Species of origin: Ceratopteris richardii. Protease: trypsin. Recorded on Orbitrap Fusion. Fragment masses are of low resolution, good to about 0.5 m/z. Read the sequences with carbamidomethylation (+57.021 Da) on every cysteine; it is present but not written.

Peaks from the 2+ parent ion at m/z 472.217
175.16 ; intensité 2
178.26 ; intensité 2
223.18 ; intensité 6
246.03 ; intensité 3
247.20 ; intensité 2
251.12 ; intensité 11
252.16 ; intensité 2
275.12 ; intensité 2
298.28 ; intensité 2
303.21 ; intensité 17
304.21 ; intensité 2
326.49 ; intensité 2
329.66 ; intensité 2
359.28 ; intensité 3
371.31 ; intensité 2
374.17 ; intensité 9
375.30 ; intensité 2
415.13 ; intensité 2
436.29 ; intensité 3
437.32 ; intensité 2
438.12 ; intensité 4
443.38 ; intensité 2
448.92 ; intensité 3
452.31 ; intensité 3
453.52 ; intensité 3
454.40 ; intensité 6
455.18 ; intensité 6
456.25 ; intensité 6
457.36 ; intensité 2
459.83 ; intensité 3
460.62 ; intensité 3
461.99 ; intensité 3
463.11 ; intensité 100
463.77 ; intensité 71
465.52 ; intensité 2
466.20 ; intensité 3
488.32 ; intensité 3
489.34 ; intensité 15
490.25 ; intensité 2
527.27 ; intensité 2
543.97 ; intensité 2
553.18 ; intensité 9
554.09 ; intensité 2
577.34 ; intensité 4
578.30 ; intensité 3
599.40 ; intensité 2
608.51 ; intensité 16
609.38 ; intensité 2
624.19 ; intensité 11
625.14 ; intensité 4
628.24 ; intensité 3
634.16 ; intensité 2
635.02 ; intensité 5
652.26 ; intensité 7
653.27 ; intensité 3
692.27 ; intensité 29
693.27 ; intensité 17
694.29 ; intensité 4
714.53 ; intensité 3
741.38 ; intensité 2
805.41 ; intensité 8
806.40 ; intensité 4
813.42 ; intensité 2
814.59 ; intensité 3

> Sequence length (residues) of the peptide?
Residues: 8.

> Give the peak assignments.
- 463.11: prec-H2O^2
- 303.21: y3
- 489.34: y5
- 624.19: b5-NH3
- 553.18: b4-NH3
- 374.17: y4
- 652.26: y6
- 625.14: b5-NH3+i
- 438.12: b3-NH3
- 653.27: y6+i
- 490.25: y5+i
- 275.12: b2-NH3
- 554.09: b4-NH3+i
- 375.30: y4+i

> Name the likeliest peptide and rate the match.
  QYYDAGAR (99%)

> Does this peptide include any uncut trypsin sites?
None were missed.

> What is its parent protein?
Fructose-bisphosphate aldolase (KP509_28G014000, A0A8T2R9S8), residues 132 to 139.

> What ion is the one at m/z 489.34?
The annotation at m/z 489.34 is y5, which stands for the last 5 residues (DAGAR), charge 1+.

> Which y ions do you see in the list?
y3, y4, y5 and y6.